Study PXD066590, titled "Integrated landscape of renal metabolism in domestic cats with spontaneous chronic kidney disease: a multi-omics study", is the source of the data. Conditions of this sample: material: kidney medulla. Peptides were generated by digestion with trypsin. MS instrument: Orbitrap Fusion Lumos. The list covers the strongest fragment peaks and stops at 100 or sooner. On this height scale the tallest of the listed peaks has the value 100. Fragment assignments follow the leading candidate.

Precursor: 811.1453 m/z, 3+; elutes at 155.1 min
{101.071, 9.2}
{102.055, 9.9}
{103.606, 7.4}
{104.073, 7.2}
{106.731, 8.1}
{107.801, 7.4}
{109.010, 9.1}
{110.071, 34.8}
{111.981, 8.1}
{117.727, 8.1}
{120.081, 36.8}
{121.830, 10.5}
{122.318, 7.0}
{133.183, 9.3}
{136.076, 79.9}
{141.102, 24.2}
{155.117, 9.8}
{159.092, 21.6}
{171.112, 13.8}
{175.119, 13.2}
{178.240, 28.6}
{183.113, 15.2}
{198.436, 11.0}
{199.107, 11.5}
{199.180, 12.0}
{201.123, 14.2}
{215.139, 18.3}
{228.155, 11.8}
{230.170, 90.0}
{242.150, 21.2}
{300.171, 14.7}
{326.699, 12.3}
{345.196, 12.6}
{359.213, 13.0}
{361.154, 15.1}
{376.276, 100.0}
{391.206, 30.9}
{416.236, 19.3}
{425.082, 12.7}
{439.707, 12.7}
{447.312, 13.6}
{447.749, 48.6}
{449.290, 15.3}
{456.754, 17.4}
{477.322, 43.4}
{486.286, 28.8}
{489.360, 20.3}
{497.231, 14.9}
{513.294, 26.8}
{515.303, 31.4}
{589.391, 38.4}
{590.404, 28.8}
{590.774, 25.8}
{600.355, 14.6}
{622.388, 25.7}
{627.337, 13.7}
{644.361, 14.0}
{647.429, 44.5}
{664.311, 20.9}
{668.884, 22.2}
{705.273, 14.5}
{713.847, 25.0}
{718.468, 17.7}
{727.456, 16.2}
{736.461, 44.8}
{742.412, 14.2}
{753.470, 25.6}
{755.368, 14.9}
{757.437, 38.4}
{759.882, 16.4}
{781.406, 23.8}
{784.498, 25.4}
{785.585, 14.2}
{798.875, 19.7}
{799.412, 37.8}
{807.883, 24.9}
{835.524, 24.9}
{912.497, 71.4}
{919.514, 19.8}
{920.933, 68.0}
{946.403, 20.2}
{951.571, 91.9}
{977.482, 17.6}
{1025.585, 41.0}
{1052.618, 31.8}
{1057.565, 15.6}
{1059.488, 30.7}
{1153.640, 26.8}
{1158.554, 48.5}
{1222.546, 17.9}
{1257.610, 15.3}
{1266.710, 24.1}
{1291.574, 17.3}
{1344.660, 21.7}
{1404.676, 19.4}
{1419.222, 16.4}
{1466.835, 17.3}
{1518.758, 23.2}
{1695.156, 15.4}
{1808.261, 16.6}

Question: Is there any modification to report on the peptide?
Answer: Yes, record a TMT 6/10/11-plex tag on the N-terminus and a TMT 6/10/11-plex tag on K17.

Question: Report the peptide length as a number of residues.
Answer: Its length is 17 residues.

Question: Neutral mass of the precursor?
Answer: By the relation M = (m/z − 1.00728) × 3, M is 2430.414 Da.

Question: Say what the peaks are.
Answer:
- y1, 376.276
- y6, 951.571
- tag ion, 230.170
- imm(Y), 136.076
- b6, 912.497
- y2, 477.322
- b7, 1025.585
- b5, 799.412
- y7, 1052.618
- b2, 486.286
- y3, 590.404
- b8, 1153.640
- y4, 753.470
- b5-H2O, 781.406
- imm(E), 102.055
- imm(Q), 101.071

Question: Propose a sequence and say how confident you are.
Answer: {"[TMT6plex]-QQPESLLQLLTPTYITK[TMT6plex]": 0.99}

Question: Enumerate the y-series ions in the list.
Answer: y1, y2, y3, y4, y6 and y7.